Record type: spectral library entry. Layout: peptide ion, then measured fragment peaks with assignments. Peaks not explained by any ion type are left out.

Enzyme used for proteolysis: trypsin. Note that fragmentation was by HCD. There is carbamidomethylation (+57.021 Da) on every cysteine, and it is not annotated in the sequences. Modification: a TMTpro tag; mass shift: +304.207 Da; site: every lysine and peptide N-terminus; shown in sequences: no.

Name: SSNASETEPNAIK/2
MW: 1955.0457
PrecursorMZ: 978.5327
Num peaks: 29
212.103 91 internal PN
283.140 137 internal PNA
305.215 231 cleaved tag
392.247 261 b1
451.320 999 y1
479.279 91 b2
564.404 292 y2
593.322 225 b3
635.441 180 y3
636.365 97 a4
664.359 279 b4
749.484 63 y4
751.391 189 b5
846.537 842 y5
852.439 58 a6
880.433 264 b6
970.025 104 parent-NH3++
975.580 73 y6
981.482 205 b7
1076.626 87 y7
1082.530 111 a8
1092.514 126 b8-H2O
1110.524 534 b8
1321.620 64 b10
1322.623 93 b10 13C
1392.659 101 b11
1393.662 125 b11 13C
1505.740 65 b12
1506.741 113 b12 13C
Confidence: 99%

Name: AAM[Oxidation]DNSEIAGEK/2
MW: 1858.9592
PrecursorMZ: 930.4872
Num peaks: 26
305.215 245 cleaved tag
348.257 159 a1
376.252 417 b1
447.289 287 b2
451.320 437 y1
530.327 75 b3-CH4SO
580.363 109 y2
637.385 502 y3
645.353 235 b4-CH4SO
708.422 487 y4
709.352 112 b4
759.397 80 b5-CH4SO
821.506 176 y5
846.429 82 b6-CH4SO
898.489 999 parent-CH4SO++
950.550 85 y6
975.471 294 b7-CH4SO
1037.581 80 y7
1039.470 147 b7
1088.556 209 b8-CH4SO
1151.625 160 y8
1159.592 182 b9-CH4SO
1266.648 68 y9
1345.656 111 b11-CH4SO
1349.688 65 y10-CH4SO
1420.730 83 y11-CH4SO
Confidence: 99%